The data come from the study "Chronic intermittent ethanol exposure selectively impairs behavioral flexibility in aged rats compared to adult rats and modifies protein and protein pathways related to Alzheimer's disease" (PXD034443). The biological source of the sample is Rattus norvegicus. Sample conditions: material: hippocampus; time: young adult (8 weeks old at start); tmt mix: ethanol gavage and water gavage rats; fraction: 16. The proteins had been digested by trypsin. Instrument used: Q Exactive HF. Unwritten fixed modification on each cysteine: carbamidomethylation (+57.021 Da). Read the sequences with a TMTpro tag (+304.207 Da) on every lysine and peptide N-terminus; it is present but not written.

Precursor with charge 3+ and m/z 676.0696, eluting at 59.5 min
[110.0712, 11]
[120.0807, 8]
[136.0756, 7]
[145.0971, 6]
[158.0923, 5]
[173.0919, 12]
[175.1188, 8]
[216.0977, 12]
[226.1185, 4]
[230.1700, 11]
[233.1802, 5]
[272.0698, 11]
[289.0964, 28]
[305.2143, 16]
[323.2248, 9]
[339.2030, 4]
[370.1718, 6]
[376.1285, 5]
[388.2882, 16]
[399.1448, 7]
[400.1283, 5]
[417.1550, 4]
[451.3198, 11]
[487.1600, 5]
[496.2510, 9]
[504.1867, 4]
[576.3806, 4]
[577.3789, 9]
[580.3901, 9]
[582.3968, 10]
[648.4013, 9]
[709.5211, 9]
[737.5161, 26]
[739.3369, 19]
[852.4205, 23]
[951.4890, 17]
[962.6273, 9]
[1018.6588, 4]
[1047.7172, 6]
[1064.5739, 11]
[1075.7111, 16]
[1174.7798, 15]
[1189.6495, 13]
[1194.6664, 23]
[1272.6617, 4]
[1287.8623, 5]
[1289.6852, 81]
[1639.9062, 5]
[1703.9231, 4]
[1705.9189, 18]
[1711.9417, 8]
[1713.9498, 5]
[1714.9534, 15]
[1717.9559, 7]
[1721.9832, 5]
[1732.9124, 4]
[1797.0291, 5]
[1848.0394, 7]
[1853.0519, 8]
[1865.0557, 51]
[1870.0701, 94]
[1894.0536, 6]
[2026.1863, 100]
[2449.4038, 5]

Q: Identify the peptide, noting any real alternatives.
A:
1. KPQLVIGGESFSR [confident, 99%]

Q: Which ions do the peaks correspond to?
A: 175.1188 -> y(1); 496.2510 -> y(4); 739.3369 -> y(7); 370.1718 -> y(7)^2; 852.4205 -> y(8); 951.4890 -> y(9); 1064.5739 -> y(10); 1289.6852 -> y(12); 737.5161 -> b(1); 962.6273 -> b(3); 1075.7111 -> b(4); 1174.7798 -> b(5); 1287.8623 -> b(6); 158.0923 -> y(1)-NH3; 1272.6617 -> y(12)-NH3; 709.5211 -> a(1); 1047.7172 -> a(4); 2026.1863 -> parent; 339.2030 -> internal-PQL; 120.0807 -> imm. F; 305.2143 -> tag ion

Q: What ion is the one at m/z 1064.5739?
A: At m/z 1064.5739: y(10), corresponding to the last 10 residues (LVIGGESFSR), charge 1+.

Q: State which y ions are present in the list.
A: y1, y4, y7, y8, y9, y10 and y12.

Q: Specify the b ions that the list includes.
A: b1, b3, b4, b5 and b6.

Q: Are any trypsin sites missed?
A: There are none.